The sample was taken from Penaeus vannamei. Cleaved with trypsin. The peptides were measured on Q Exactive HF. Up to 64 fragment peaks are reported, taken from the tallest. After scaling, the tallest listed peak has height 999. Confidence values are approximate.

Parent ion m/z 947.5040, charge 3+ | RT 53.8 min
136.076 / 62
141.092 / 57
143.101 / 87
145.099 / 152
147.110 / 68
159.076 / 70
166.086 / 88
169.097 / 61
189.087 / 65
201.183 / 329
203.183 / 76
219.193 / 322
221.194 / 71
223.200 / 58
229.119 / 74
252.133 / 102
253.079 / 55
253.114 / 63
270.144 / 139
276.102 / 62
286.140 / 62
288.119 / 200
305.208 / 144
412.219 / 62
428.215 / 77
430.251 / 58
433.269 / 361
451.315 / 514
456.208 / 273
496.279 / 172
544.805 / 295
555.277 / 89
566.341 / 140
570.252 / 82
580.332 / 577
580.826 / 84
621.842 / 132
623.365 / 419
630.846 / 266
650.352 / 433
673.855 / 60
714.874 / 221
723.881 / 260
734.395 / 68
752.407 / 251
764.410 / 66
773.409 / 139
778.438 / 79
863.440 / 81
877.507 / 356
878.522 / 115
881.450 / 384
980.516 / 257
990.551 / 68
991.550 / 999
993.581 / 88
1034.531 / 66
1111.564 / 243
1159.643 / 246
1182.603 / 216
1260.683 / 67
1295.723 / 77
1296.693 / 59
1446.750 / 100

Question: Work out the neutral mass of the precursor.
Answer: First m/z − 1.00728, then × 3: 2839.490 Da.

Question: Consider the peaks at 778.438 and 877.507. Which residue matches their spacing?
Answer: It works out to 99.069, which fits valine (V) (residue mass 99.068).

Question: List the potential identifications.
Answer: (itraq8)-QFPTVNPATGEVIAMVEEGDK(itraq8) [99%]

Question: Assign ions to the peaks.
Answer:
991.55  b6
580.33  b2
451.32  y1
623.37  y3
881.45  y5
433.27  b1
877.51  b5
456.21  internal PATGE
980.52  y6
752.41  y4
1159.64  b8
1111.56  y7
1182.60  y8
288.12  internal TGE
566.34  y2
270.14  internal PAT
252.13  internal PAT-18
1446.75  b11
555.28  internal PATGEV
863.44  y5-18
778.44  b4
229.12  internal EV
159.08  internal TG
734.40  y4-18
1260.68  b9
412.22  internal PTVN
286.14  internal GEV
169.10  internal PA

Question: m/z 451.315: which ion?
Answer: The ion y1 accounts for m/z 451.315: the last residue (K), charge 1+.

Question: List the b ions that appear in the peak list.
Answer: b1, b2, b4, b5, b6, b8, b9 and b11.

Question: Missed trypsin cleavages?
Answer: It has none.